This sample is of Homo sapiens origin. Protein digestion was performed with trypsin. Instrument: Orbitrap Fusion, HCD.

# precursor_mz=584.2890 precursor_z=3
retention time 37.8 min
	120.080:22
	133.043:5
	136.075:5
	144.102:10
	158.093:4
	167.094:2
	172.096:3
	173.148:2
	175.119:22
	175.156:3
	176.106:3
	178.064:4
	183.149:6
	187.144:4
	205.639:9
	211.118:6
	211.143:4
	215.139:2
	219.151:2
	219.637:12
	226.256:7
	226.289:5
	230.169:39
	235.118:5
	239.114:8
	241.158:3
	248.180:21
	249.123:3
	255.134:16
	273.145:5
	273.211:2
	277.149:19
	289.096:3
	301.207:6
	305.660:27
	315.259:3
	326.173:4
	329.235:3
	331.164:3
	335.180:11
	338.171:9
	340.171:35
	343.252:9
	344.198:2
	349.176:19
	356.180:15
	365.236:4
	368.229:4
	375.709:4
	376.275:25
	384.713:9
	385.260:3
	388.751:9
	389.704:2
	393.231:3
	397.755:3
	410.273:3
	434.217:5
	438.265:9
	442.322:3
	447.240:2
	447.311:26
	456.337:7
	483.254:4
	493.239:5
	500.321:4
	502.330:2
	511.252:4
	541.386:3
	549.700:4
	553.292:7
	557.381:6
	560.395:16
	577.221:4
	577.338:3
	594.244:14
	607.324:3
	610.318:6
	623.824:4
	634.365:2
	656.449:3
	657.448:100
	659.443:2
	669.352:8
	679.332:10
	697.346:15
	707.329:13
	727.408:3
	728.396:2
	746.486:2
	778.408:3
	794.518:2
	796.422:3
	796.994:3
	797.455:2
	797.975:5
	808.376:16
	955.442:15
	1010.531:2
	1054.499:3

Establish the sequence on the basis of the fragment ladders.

Precursor at m/z 584.2890 and 3+, hence neutral mass 1749.845 Da.

With water plus a proton (19.018) as the starting point, the y ladder from the C-terminus reads:
y1 175.119: +156.101 = R
y3 434.217: +259.098 = a gap consistent with C(+57.02) + V, or M + Q
y4 594.244: +160.027 = C(+57.02)
y5 707.329: +113.085 = L/I
y6 808.376: +101.047 = T
y7 955.442: +147.066 = F
Last y -> MH+ (whole peptide): 795.41 = a gap, not read here

b-ion ladder, read starting at the N-terminus, from a single proton (1.007):
b1 301.207: +300.200 = A with the terminal +229.16
b2 438.265: +137.058 = H
b3 553.292: +115.027 = D
b4 610.318: +57.026 = G
b5 697.346: +87.028 = S
b6 796.422: +99.076 = V

Putting the steps together: (+229.16)-AHDGSVFTLC(+57.02)[259.098 Da]R. This is not a full sequence. L = Leu or Ile.

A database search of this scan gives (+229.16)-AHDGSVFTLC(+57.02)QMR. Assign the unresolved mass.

259.098: QM, 259.099 by calculation
Calculated mass 1749.849 Da; observed 1749.845 Da.

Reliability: 99%
Assigned peaks:
- 120.08: imm(F)
- 133.04: imm(C(cam))
- 158.09: y1-NH3+
- 175.12: y1+
- 219.64: b2++
- 230.17: tag ion
- 273.21: a1+
- 277.15: b3++
- 301.21: b1+
- 305.66: b4++
- 340.17: b5-H2O++
- 349.18: b5++
- 389.70: b6-H2O++
- 410.27: a2+
- 434.22: y3+
- 438.27: b2+
- 553.29: b3+
- 577.22: y4-NH3+
- 594.24: y4+
- 610.32: b4+
- 669.35: a5+
- 679.33: b5-H2O+
- 697.35: b5+
- 707.33: y5+
- 778.41: b6-H2O+
- 796.42: b6+
- 808.38: y6+
- 955.44: y7+